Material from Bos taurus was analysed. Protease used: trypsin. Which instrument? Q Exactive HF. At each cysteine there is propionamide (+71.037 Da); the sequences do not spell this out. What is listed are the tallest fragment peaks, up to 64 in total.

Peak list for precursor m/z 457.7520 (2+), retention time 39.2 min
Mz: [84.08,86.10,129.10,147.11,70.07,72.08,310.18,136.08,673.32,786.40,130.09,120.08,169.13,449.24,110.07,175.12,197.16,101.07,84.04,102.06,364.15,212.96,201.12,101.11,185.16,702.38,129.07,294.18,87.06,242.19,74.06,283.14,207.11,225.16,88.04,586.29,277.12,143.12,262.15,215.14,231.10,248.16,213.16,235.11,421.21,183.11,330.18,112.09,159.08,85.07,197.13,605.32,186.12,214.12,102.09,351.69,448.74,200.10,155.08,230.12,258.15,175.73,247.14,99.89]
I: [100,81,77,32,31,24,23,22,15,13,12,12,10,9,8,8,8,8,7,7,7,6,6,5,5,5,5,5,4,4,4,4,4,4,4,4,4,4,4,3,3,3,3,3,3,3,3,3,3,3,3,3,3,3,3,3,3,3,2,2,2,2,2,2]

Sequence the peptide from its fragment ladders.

For the precursor at m/z 457.7520 in charge state 2+, the neutral mass is 913.489 Da.

Here is the y series, read from the C-terminus and starting from water plus a proton (19.018):
y1 147.11: +128.09 = K
y2 310.18: +163.07 = Y
y4 586.29: +276.11 = maybe E + F; order not shown
y5 673.32: +87.03 = S
y6 786.40: +113.08 = L/I
MH+ minus the last y ion: 128.10 = K

b series | from N-terminus | start H+ (1.007):
b2 242.19: +241.18 = maybe K + L/I; order not shown
b ion 605.32: +363.13 = unidentified residues
Gap from the last b ion to MH+ - H2O: 291.17 = maybe K + Y; order not shown

Putting the steps together: KLS(276.11 Da)YK. This is not a full sequence. L = Leu or Ile.

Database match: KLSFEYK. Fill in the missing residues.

Gap 276.11 -> FE (276.111)
Total: 913.491 Da calculated, 913.489 Da from the precursor.

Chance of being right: 0.98
Ions assigned: 84.04 is imm(E-H2O), 84.08 is imm(K-NH3), 86.10 is imm(L/I), 101.11 is a1, 102.06 is imm(E), 120.08 is imm(F), 129.10 is y1-H2O, 130.09 is y1-NH3, 136.08 is imm(Y), 147.11 is y1, 225.16 is b2-NH3, 242.19 is b2, 310.18 is y2, 364.15 is SFE internal, 421.21 is y3-H2O, 448.74 is p-H2O++, 449.24 is p-NH3++, 586.29 is y4, 605.32 is b5, 673.32 is y5, 786.40 is y6